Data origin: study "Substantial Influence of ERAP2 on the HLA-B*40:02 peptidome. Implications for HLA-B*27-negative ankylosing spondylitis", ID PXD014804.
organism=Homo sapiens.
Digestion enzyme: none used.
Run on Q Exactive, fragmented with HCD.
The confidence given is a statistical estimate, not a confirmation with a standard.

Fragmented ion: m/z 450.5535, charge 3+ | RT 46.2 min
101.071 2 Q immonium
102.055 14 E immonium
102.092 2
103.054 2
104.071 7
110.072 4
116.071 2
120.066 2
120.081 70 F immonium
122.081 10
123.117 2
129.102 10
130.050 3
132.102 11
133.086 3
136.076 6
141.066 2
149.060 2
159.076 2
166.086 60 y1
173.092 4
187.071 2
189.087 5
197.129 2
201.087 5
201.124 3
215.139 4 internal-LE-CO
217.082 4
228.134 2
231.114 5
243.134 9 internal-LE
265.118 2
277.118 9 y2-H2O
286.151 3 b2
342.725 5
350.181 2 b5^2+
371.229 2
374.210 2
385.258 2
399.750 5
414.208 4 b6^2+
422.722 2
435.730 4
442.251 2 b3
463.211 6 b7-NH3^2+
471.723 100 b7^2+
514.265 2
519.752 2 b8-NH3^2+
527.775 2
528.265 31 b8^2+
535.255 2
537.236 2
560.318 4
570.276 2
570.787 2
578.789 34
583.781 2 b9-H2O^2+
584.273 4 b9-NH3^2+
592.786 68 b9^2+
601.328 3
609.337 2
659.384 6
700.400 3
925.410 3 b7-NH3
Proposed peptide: REREQQDLEF (very strong, 99%)
Mods: none
Chemical formula: C56H88N18O21
Monoisotopic mass: 1348.6371 Da
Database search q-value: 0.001
From protein: 26S proteasome non-ATPase regulatory subunit 3 (PSMD3, O43242)
Taxon: Homo sapiens
Neutral mass: 1348.639 Da
Stretches of unproven order: R1-E2, E4-Q5